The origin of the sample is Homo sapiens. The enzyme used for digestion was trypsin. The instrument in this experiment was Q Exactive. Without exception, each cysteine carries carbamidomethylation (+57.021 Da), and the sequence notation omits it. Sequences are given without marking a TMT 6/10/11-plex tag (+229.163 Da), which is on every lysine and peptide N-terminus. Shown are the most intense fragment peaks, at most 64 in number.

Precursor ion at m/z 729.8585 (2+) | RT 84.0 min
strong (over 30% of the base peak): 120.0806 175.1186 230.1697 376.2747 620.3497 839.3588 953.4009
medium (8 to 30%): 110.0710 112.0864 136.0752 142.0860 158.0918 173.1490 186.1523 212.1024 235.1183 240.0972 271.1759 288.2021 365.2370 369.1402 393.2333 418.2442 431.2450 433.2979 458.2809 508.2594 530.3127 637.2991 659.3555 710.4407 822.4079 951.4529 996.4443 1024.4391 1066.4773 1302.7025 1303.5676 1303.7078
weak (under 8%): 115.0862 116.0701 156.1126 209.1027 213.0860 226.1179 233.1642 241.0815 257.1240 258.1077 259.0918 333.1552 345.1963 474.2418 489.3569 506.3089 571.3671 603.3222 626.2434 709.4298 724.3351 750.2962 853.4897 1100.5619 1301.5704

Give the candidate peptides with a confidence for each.
1. YDESDNAFIR: almost certain, 99%

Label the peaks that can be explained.
112.0864: imm(R-NH3) | 120.0806: imm(F) | 136.0752: imm(Y) | 158.0918: y1-NH3 | 175.1186: y1 | 230.1697: whole tag | 271.1759: y2-NH3 | 288.2021: y2 | 333.1552: internal NAF | 365.2370: a1 | 393.2333: b1 | 418.2442: y3-NH3 | 506.3089: y4 | 508.2594: b2 | 603.3222: y5-NH3 | 620.3497: y5 | 637.2991: b3 | 724.3351: b4 | 822.4079: y7 | 839.3588: b5 | 951.4529: y8 | 953.4009: b6 | 996.4443: a7 | 1024.4391: b7 | 1066.4773: y9

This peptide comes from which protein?
Mitochondrial import inner membrane translocase subunit TIM44 (TIMM44, O43615), residues 265 to 274.

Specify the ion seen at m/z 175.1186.
At m/z 175.1186: y1, corresponding to the last residue (R), charge 1+.

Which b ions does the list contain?
b1, b2, b3, b4, b5, b6 and b7.

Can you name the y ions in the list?
y1, y2, y4, y5, y7, y8 and y9.